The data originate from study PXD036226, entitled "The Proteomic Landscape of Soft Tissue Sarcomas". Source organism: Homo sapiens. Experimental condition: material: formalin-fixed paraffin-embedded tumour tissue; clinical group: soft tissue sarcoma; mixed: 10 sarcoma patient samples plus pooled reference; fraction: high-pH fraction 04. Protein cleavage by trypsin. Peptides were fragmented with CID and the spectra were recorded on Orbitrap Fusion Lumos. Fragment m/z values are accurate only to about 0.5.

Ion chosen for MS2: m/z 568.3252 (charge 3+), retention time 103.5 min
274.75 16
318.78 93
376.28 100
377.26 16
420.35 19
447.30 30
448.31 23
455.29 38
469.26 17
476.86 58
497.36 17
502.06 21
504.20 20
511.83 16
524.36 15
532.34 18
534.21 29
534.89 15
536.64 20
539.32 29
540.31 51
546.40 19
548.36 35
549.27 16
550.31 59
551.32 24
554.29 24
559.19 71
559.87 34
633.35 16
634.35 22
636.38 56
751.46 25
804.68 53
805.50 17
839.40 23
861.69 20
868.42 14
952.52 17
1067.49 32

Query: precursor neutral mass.
The expression (m/z − 1.00728) × 3 evaluates to 1701.954 Da.

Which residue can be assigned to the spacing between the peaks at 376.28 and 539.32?
Gap of 163.04 observed, consistent with residue mass 163.06 for tyrosine (Y).

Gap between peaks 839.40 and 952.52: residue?
Gap of 113.12 observed, consistent with residue mass 113.08 for leucine or isoleucine (L/I).

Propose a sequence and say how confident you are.
(tmt)-FSDFLLDPYK(tmt), 0.99

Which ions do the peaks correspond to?
318.78 [y3²⁺], 376.28 [y1], 420.35 [b5²⁺], 476.86 [b6²⁺], 534.21 [b7²⁺], 539.32 [y2], 636.38 [y3], 751.46 [y4], 839.40 [b5], 952.52 [b6], 1067.49 [b7]